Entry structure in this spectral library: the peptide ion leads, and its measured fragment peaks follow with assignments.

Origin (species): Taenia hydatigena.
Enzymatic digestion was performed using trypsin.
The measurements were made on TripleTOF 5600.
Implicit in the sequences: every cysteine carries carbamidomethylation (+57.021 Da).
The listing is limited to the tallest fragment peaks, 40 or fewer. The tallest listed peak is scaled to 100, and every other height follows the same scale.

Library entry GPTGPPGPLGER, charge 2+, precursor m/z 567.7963
127.088=9 = a(2)
155.081=5 = b(2)
211.112=3
238.116=8 = b(3)-H2O
256.129=5 = b(3)
269.129=3
295.140=8 = b(4)-H2O
313.147=7 = b(4)
361.182=4 = y(3)
392.188=3 = b(5)-H2O
489.238=3 = b(6)-H2O
546.768=4
571.309=5
571.327=3 = y(5)
628.327=6
628.349=9 = y(6)
647.311=4
648.343=3
665.364=3
725.389=49 = y(7)
725.403=3
725.412=12
762.407=3
822.437=51
822.446=30 = y(8)
822.470=5
879.428=3
879.470=36 = y(9)
880.440=5
906.435=6
962.501=10 = y(10)-H2O
980.465=4
980.502=12
980.526=20 = y(10)
1068.560=3
1077.577=6 = y(11)
1116.581=11
1134.587=100 = prec
1136.589=4
1700.683=4
ID confidence: 0.99